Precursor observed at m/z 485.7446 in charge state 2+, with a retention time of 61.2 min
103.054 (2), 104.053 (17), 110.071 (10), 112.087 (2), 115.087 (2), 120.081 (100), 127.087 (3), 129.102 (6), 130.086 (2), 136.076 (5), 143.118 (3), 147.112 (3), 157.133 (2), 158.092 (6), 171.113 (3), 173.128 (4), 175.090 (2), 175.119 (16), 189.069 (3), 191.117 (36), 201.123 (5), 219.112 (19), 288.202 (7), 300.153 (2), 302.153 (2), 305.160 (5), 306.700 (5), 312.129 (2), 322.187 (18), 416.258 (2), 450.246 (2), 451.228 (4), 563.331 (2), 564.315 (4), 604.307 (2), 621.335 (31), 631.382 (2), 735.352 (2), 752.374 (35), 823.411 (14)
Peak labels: 104.053 -> M immonium, 112.087 -> R-NH3 immonium, 120.081 -> F immonium, 143.118 -> int. GL-CO, 158.092 -> y1-NH3, 171.113 -> int. GL, 175.119 -> y1, 189.069 -> int. MG, 191.117 -> a2, 219.112 -> b2, 300.153 -> int. GLE, 302.153 -> int. MGL, 305.160 -> y2-NH3, 322.187 -> y2, 451.228 -> y3, 564.315 -> y4, 604.307 -> y5-NH3, 621.335 -> y5, 735.352 -> y6-NH3, 752.374 -> y6, 823.411 -> y7
Match: FAMGLEFR, probability 0.99
Modified residues: none
Molecular formula: C45H67N11O11S
Calculated monoisotopic mass: 969.4742 Da
Precursor mass error: +0.4 ppm
Share of listed intensity explained: 83%
Backbone bonds with an ion: 7 of 7
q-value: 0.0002
Source protein: FACT complex subunit spt16 (dre4, Q8IRG6)
Order taken from the database: none

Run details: The sample originates from Drosophila melanogaster. Proteins were cut into peptides with trypsin. MS2 spectra: HCD, acquired on Q Exactive.